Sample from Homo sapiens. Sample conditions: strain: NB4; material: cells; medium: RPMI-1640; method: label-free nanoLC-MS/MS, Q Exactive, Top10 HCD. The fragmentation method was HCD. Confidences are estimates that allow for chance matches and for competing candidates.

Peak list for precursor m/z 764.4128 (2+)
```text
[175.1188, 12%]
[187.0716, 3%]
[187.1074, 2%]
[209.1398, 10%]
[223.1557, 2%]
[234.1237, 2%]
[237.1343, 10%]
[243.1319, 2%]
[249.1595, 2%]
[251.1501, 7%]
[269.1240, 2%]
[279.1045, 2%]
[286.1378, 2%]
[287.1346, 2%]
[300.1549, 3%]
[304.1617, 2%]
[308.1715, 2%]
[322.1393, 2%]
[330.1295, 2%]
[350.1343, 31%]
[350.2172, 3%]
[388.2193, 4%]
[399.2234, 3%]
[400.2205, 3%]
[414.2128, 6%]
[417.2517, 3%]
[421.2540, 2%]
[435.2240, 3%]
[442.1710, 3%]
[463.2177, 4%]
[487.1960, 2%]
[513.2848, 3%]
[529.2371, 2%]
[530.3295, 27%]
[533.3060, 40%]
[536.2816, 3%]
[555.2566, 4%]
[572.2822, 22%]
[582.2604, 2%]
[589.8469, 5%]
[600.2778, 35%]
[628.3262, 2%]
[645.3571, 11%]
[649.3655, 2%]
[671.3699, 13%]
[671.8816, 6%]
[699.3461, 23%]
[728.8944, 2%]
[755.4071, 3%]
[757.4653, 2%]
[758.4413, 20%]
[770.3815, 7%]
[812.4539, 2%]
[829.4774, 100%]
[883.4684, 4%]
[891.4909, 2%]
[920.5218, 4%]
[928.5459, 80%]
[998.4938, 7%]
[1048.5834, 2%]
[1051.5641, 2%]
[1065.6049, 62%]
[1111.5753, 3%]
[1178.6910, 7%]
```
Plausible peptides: {"ADYLHVALDLLER": "almost certain"}
Formula: C69H110N18O21 | Monoisotopic mass: 1526.8093 Da | Precursor mass error: +1.1 ppm | Matched intensity: 90% | Cleavages seen: 12 of 12 | Protein's organism: Homo sapiens | Measured neutral mass: 1526.811 Da | Stretches of unproven order: none
Fragment ions:
```text
[175.1188, 12%] [y1]
[187.0716, 3%] [b2]
[187.1074, 2%] [none]
[209.1398, 10%] [int. HV-CO]
[223.1557, 2%] [int. LH-CO]
[234.1237, 2%] [none]
[237.1343, 10%] [int. HV]
[243.1319, 2%] [int. LE]
[249.1595, 2%] [none]
[251.1501, 7%] [int. LH]
[269.1240, 2%] [none]
[279.1045, 2%] [none]
[286.1378, 2%] [none]
[287.1346, 2%] [y2-NH3]
[300.1549, 3%] [int. ALD]
[304.1617, 2%] [y2]
[308.1715, 2%] [int. HVA]
[322.1393, 2%] [a3]
[330.1295, 2%] [none]
[350.1343, 31%] [b3]
[350.2172, 3%] [int. LHV]
[388.2193, 4%] [none]
[399.2234, 3%] [int. VALD]
[400.2205, 3%] [y3-NH3]
[414.2128, 6%] [int. YLH]
[417.2517, 3%] [none]
[421.2540, 2%] [int. LHVA]
[435.2240, 3%] [a4]
[442.1710, 3%] [none]
[463.2177, 4%] [b4]
[487.1960, 2%] [none]
[513.2848, 3%] [int. YLHV]
[529.2371, 2%] [int. DYLH]
[530.3295, 27%] [y4]
[533.3060, 40%] [y9 2+]
[536.2816, 3%] [none]
[555.2566, 4%] [none]
[572.2822, 22%] [a5]
[582.2604, 2%] [none]
[589.8469, 5%] [y10 2+]
[600.2778, 35%] [b5]
[628.3262, 2%] [y5-NH3]
[645.3571, 11%] [y5]
[649.3655, 2%] [none]
[671.3699, 13%] [none]
[671.8816, 6%] [none]
[699.3461, 23%] [b6]
[728.8944, 2%] [y12 2+]
[755.4071, 3%] [parent-H2O 2+]
[757.4653, 2%] [none]
[758.4413, 20%] [y6]
[770.3815, 7%] [b7]
[812.4539, 2%] [y7-NH3]
[829.4774, 100%] [y7]
[883.4684, 4%] [b8]
[891.4909, 2%] [none]
[920.5218, 4%] [none]
[928.5459, 80%] [y8]
[998.4938, 7%] [b9]
[1048.5834, 2%] [y9-NH3]
[1051.5641, 2%] [none]
[1065.6049, 62%] [y9]
[1111.5753, 3%] [b10]
[1178.6910, 7%] [y10]
```